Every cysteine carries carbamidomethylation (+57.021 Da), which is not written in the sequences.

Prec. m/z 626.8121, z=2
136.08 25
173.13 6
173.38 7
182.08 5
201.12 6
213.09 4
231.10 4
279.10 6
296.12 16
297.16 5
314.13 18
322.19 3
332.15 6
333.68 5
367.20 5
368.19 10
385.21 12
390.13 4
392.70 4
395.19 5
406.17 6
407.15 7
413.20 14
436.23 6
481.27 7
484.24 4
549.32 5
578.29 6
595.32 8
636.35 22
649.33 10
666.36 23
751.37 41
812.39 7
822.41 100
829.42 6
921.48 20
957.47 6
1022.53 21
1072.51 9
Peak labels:
  322.19 y2
  436.23 y3
  549.32 y4
  636.35 y5
  751.37 y6
  822.41 y7
  921.48 y8
  1022.53 y9
  231.10 b2
  332.15 b3
  213.09 b2-18
  314.13 b3-18
  413.20 b4-18
  484.24 b5-18
  173.13 TV-28 internal
  201.12 TV internal
Likeliest peptide: ETTVAN[Deamidated]SLNFR - 99%
Mods: deamidation on N6 | Molecular formula: C53H85N15O20 | Monoisotopic mass: 1251.6095 Da | Error: +0.1 ppm | Explained intensity: 58% | Cleavages seen: 8 of 10 | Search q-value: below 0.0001 | Protein match: D-3-phosphoglycerate dehydrogenase (serA, A0A0D8FW32) | Organism: Ferrimicrobium acidiphilum | Residues whose order the peaks leave open: E1-T2, F10-R11

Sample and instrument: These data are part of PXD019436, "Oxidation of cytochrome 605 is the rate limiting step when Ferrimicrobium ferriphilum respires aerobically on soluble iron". organism=Ferrimicrobium acidiphilum DSM 19497. Recorded for this sample: strain: DSM 19497; material: cells. The digestion used trypsin. Instrument and fragmentation method: Orbitrap Fusion, HCD.